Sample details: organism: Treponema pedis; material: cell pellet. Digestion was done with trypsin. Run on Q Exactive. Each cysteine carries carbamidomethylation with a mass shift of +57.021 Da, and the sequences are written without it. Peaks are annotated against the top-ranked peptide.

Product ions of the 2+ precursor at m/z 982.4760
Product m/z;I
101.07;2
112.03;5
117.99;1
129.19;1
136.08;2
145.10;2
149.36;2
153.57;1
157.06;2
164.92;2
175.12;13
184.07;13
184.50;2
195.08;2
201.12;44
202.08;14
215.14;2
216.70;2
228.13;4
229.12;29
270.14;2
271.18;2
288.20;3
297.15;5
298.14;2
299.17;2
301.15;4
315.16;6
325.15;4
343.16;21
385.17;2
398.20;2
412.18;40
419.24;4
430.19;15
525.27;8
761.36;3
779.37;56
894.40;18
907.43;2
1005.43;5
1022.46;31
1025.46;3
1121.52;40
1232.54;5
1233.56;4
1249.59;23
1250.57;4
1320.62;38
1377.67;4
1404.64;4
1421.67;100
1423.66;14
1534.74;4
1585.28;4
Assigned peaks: 175.12 = y1 +R, 288.20 = y2 +L, 419.24 = y3 +M, 779.37 = y7, 894.40 = y8 +D, 1022.46 = y9 +Q, 1121.52 = y10 +V, 1249.59 = y11 +Q, 1320.62 = y12 +A, 1421.67 = y13 +T, 1534.74 = y14 +I, 229.12 = b2 +DI, 343.16 = b3 +N, 430.19 = b4 +S, 271.18 = y2-17, 761.36 = y7-18, 1005.43 = y9-17, 1404.64 = y13-17, 325.15 = b3-18, 412.18 = b4-18, 525.27 = b5-18, 201.12 = a2, 315.16 = a3, 184.07 = int(NS-18), 202.08 = int(NS), 215.14 = int(IT), 228.13 = int(IN), 299.17 = int(AQV), 301.15 = int(TAQ), 101.07 = Imm-Q
Proposed peptides:
#1 DINSITAQVQDGSSEMLR | 0.99
Molecular formula: C79H134N24O32S
Calculated mass: 1962.9317 Da
Precursor mass error: +2.9 ppm
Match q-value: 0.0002
Neutral mass: 1962.937 Da
Residues whose order the peaks leave open: D1-I2, G12-E15